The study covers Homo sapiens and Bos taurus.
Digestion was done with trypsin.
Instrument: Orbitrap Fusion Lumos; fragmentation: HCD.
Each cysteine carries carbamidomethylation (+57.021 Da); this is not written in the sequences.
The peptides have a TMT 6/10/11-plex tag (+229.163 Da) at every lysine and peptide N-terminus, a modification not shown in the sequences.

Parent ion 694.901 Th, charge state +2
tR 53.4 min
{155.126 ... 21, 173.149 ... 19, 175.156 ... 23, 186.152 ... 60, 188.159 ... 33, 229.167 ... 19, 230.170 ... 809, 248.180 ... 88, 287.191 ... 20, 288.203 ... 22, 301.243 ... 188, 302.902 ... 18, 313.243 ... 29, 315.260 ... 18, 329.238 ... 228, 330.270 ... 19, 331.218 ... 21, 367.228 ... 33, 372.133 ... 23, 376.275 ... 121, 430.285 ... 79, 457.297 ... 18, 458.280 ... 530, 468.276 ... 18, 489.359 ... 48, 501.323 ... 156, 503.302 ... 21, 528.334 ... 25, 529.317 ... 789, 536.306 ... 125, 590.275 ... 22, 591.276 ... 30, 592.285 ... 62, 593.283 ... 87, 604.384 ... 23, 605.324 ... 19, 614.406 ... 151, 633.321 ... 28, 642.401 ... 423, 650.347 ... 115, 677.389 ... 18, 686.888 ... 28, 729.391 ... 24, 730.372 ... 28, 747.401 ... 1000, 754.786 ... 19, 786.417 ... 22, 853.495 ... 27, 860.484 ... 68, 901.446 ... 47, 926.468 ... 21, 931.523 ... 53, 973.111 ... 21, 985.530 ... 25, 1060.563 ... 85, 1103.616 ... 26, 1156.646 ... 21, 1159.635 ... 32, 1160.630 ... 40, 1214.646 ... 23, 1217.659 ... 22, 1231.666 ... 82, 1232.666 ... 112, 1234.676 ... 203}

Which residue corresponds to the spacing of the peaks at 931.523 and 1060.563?
Gap: 129.040 | Match: glutamate (E) | Residue mass: 129.043

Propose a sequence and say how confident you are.
- VEAIPNCK: 99%

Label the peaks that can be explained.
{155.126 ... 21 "?", 173.149 ... 19 "?", 175.156 ... 23 "?", 186.152 ... 60 "?", 188.159 ... 33 "?", 229.167 ... 19 "?", 230.170 ... 809 "tag ion", 248.180 ... 88 "?", 287.191 ... 20 "?", 288.203 ... 22 "?", 301.243 ... 188 "a1", 302.902 ... 18 "?", 313.243 ... 29 "?", 315.260 ... 18 "?", 329.238 ... 228 "b1", 330.270 ... 19 "?", 331.218 ... 21 "?", 367.228 ... 33 "?", 372.133 ... 23 "internal PNC", 376.275 ... 121 "y1", 430.285 ... 79 "a2", 457.297 ... 18 "?", 458.280 ... 530 "b2", 468.276 ... 18 "?", 489.359 ... 48 "?", 501.323 ... 156 "a3", 503.302 ... 21 "?", 528.334 ... 25 "?", 529.317 ... 789 "b3", 536.306 ... 125 "y2", 590.275 ... 22 "?", 591.276 ... 30 "?", 592.285 ... 62 "?", 593.283 ... 87 "?", 604.384 ... 23 "?", 605.324 ... 19 "?", 614.406 ... 151 "a4", 633.321 ... 28 "y3-NH3", 642.401 ... 423 "b4", 650.347 ... 115 "y3", 677.389 ... 18 "?", 686.888 ... 28 "?", 729.391 ... 24 "y4-H2O", 730.372 ... 28 "y4-NH3", 747.401 ... 1000 "y4", 754.786 ... 19 "?", 786.417 ... 22 "?", 853.495 ... 27 "b6", 860.484 ... 68 "y5", 901.446 ... 47 "?", 926.468 ... 21 "?", 931.523 ... 53 "y6", 973.111 ... 21 "?", 985.530 ... 25 "?", 1060.563 ... 85 "y7", 1103.616 ... 26 "?", 1156.646 ... 21 "?", 1159.635 ... 32 "?", 1160.630 ... 40 "?", 1214.646 ... 23 "?", 1217.659 ... 22 "?", 1231.666 ... 82 "?", 1232.666 ... 112 "?", 1234.676 ... 203 "?"}

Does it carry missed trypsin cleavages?
There are none.

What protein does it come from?
Neutral amino acid transporter A (SLC1A4, P43007, Homo sapiens), residues 494 to 501.

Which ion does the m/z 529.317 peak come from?
The ion b3 gives the peak at m/z 529.317; it corresponds to the first 3 residues (VEA), charge 1+.

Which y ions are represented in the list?
y1, y2, y3, y4, y5, y6 and y7.